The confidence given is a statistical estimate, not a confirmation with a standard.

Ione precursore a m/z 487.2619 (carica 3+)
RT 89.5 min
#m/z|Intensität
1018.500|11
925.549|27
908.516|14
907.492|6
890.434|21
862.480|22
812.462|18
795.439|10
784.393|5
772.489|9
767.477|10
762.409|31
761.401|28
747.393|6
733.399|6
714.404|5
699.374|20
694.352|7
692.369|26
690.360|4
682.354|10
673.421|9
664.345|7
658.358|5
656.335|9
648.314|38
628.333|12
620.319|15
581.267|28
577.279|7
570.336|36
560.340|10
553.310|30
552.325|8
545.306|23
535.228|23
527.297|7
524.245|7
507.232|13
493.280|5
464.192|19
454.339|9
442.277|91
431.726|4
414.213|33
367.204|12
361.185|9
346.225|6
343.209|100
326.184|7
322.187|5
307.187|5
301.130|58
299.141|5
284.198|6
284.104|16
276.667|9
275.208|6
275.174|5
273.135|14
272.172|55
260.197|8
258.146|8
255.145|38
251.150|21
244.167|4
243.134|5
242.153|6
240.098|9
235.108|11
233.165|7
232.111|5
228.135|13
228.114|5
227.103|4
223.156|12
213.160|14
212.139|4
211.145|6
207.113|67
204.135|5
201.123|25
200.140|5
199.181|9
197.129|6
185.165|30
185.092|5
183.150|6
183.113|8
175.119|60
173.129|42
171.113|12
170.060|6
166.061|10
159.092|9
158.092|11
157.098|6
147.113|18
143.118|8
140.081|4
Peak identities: 143.118: internal VA-CO, 158.092: y(1)-NH3, 171.113: internal VA, 175.119: y(1), 200.140: internal QV-CO, 207.113: a(2), 223.156: internal HL-CO, 228.135: internal QV, 235.108: b(2), 243.134: internal LE, 251.150: internal HL, 255.145: y(2)-NH3, 272.172: y(2), 273.135: internal YH-CO, 301.130: internal YH, 326.184: y(3)-NH3, 343.209: y(3), 414.213: internal YHL, 442.277: y(4), 464.192: internal YYH, 493.280: internal HLLE, 507.232: a(4), 527.297: internal YHLL, 535.228: b(4), 553.310: y(5)-NH3, 570.336: y(5), 577.279: internal YYHL, 620.319: a(5), 648.314: b(5), 682.354: y(6)-NH3, 699.374: y(6), 733.399: a(6), 761.401: b(6), 795.439: y(7)-NH3, 812.462: y(7), 890.434: b(7), 908.516: y(8)-NH3, 925.549: y(8), 1018.500: b(8)
Best candidate: AYYHLLEQVAPR
ID confidence: 99%
Also possible: none
PTMs: none
Chemical formula: C68H102N18O18
Calculated mass: 1458.7619 Da
Share of listed intensity explained: 61%
Bond coverage: 9 of 11
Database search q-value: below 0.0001
Observed mass: 1458.764 Da
Another precursor seems to contribute: KLVIPSELGYGER (3+, m/z 487.61): 361.185: y(3), 454.339: b(4), 524.245: y(4), 581.267: y(5), 694.352: y(6)

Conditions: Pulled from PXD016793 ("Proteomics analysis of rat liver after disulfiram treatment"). Species of origin: Rattus norvegicus. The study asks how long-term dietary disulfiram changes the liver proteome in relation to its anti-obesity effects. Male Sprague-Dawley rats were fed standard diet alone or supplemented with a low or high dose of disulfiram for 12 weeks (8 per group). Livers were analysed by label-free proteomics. Sample conditions: strain: Sprague-Dawley; material: liver; treatment: disulfiram; dose: 100 mg/kg body weight; medium: standard diet; time: 12 weeks. Peptides were produced with trypsin as the protease. Data were collected with HCD fragmentation on Q Exactive.